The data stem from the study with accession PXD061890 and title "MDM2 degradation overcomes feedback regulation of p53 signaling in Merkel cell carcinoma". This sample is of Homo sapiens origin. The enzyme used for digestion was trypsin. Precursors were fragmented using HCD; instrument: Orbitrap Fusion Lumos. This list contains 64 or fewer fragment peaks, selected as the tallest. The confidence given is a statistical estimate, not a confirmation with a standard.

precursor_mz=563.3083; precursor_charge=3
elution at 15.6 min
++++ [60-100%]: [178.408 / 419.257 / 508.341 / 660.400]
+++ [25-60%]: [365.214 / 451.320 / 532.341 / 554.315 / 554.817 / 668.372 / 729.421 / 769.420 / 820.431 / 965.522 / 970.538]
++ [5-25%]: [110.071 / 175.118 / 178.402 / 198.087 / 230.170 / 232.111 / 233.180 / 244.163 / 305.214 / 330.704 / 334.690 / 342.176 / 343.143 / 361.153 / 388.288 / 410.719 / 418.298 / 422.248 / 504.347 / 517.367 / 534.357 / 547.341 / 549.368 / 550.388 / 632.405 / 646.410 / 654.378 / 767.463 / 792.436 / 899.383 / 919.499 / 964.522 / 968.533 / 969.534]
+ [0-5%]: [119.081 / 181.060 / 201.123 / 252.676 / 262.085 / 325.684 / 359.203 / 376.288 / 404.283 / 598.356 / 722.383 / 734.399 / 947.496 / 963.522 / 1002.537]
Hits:
- (+304.21)-NIQC(+57.02)VTC(+57.02)GK(+304.21) (99%)
Modified residues: a TMTpro tag on the N-terminus, carbamidomethylation on C4, carbamidomethylation on C7 and a TMTpro tag on K9
Calculated monoisotopic mass: 1686.9042 Da
Precursor error: -0.7 ppm
Matched intensity: 46%
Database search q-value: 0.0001
Organism: Homo sapiens
Observed mass: 1686.903 Da
Labelled peaks: 201.123 (internal-VT), 262.085 (internal-TC(+57.02)), 305.214 (tag ion), 334.690 (y3^2), 343.143 (internal-C(+57.02)VT-18), 361.153 (internal-C(+57.02)VT), 419.257 (b1), 451.320 (y1), 504.347 (a2), 508.341 (y2), 532.341 (b2), 632.405 (a3), 660.400 (b3), 668.372 (y3), 769.420 (y4), 792.436 (a4), 820.431 (b4), 919.499 (b5), 1002.537 (b6-18)